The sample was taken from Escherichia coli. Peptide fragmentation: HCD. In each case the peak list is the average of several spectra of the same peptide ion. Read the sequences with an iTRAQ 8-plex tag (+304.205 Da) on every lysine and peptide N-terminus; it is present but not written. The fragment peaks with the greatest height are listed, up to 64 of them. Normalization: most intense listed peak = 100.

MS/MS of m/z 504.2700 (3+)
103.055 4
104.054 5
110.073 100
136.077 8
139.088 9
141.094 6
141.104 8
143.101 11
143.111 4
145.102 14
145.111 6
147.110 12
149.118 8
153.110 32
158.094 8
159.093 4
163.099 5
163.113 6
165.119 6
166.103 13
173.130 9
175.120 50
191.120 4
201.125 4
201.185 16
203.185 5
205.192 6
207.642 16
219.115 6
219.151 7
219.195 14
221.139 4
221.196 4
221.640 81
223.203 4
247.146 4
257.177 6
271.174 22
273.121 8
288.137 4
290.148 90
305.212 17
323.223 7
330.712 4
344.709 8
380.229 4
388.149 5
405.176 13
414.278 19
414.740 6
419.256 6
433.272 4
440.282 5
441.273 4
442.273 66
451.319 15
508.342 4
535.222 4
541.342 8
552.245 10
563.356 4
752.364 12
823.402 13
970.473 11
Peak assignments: 175.120 y1 +R | 290.148 y2 +D | 405.176 y3 +N[Deamidated] | 552.245 y4 +F | 752.364 y6 +SL | 823.402 y7 +A | 970.473 y8 +F | 442.273 b1 +H | 221.640 b1++ | 541.342 b2 +V | 271.174 b2++ | 344.709 b3++ +F | 380.229 b4++ +A | 158.094 y1-NH3 | 273.121 y2-NH3 | 388.149 y3-NH3 | 535.222 y4-NH3 | 414.740 b5-H2O++ | 414.278 a1 | 173.130 SL-CO internal | 191.120 FA-CO internal | 201.125 SL internal | 219.115 FA internal | 219.151 VF-CO internal | 247.146 VF internal | 110.073 immonium H | 305.212 cleaved tag
Sequence: HVFASLFN[Deamidated]DR
How sure: 0.99
PTMs: deamidation on N8
Elemental formula: C62[13C]7H103N18[15N]O19
Calculated monoisotopic mass: 1509.7883 Da
Bonds covered: 8 of 9
Protein: Phosphoenolpyruvate synthase (ppsA, P23538)
Location: 162-171
Species: Escherichia coli
Order not shown by the fragments: S5-L6